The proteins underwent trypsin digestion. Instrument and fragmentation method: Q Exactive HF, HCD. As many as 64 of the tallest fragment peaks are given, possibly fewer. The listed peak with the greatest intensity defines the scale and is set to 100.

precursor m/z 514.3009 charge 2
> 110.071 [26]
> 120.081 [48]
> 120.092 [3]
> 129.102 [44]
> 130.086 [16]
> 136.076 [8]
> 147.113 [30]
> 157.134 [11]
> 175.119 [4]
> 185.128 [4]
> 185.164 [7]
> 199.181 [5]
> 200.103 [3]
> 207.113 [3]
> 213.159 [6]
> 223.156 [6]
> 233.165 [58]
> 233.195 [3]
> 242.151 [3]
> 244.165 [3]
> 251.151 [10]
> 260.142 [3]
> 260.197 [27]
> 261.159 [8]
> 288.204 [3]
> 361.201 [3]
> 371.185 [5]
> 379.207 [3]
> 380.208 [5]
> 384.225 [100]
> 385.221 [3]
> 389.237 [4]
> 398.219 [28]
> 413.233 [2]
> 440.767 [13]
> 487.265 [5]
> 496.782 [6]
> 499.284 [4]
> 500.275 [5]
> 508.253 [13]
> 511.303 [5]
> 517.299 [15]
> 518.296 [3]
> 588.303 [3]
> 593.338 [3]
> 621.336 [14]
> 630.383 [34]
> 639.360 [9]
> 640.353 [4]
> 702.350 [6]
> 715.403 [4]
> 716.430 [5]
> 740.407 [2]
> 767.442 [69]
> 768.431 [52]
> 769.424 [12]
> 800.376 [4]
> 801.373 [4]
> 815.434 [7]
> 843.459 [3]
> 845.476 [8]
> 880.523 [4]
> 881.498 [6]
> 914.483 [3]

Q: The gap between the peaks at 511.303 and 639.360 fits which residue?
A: The step is 128.057; glutamine (Q) has residue mass 128.059 and matches it.

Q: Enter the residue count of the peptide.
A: Residues: 8.

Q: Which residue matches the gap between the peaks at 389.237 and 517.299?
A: The gap is 128.062, which matches glutamine (Q), residue mass 128.059.

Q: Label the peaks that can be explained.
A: y1 +K at 147.113, y2 +L at 260.197, y3 +E at 389.237, y4 +Q at 517.299, y5 +I at 630.383, y6 +H at 767.442, y6^2 at 384.225, y7 +I at 880.523, y7^2 at 440.767, b2 +FI at 261.159, b3 +H at 398.219, b4 +I at 511.303, b5 +Q at 639.360, y1-H2O at 129.102, y1-NH3 at 130.086, y4-H2O at 499.284, y4-NH3 at 500.275, b3-H2O at 380.208, a2 at 233.165, IH-CO internal at 223.156, IQ internal at 242.151, IH internal at 251.151, HIQ internal at 379.207, HIQE internal at 508.253, immonium H at 110.071, immonium F at 120.081

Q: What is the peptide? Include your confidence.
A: FIHIQELK
Certainty: 0.99